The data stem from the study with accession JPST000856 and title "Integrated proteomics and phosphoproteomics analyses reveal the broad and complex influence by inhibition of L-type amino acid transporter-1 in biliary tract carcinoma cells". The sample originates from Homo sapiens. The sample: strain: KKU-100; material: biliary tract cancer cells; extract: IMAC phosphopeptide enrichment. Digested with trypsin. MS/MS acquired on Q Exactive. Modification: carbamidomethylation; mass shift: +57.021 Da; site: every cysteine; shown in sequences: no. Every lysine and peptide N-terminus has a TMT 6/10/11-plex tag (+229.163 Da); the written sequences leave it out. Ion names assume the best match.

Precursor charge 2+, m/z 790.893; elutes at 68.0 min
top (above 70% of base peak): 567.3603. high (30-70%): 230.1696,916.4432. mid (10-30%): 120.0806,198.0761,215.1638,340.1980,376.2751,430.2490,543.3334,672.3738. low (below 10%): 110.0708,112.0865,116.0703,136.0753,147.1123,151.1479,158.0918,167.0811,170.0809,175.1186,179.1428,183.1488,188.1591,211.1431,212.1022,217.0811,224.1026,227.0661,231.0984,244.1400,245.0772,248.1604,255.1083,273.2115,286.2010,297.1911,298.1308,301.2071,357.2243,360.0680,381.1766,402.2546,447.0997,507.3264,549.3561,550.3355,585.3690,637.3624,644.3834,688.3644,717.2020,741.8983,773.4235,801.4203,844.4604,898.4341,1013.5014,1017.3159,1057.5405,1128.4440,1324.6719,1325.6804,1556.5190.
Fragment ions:
| m/z | ion |
|---|---|
| 175.1186 | y1 |
| 301.2071 | b1 |
| 430.2490 | b2 |
| 543.3334 | b3 |
| 672.3738 | b4 |
| 801.4203 | b5 |
| 916.4432 | b6 |
| 1013.5014 | b7 |
| 158.0918 | y1-NH3 |
| 244.1400 | y2-H3PO4 |
| 357.2243 | y3-H3PO4 |
| 567.3603 | y5-H3PO4 |
| 898.4341 | b6-H2O |
| 273.2115 | a1 |
| 402.2546 | a2 |
| 644.3834 | a4 |
| 773.4235 | a5 |
| 741.8983 | p-H3PO4++ |
| 183.1488 | internal PI-CO |
| 211.1431 | internal PI |
| 217.0811 | internal ED-CO |
| 227.0661 | internal ED-H2O |
| 245.0772 | internal ED |
| 112.0865 | R-NH3 immonium |
| 230.1696 | whole tag |
Best hit: AELEEDPILS(+79.97)R, probability 0.99
Modifications: phosphorylation on S10
Chemical formula: C62[13C]4H111N15[15N]O26P
Bonds covered: 8 of 10
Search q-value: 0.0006
Protein: Sex comb on midleg-like protein 1 (SCML1, Q9UN30)
Residues: 167-177
Measured neutral mass: 1579.771 Da
Stretches of unproven order: I8-S10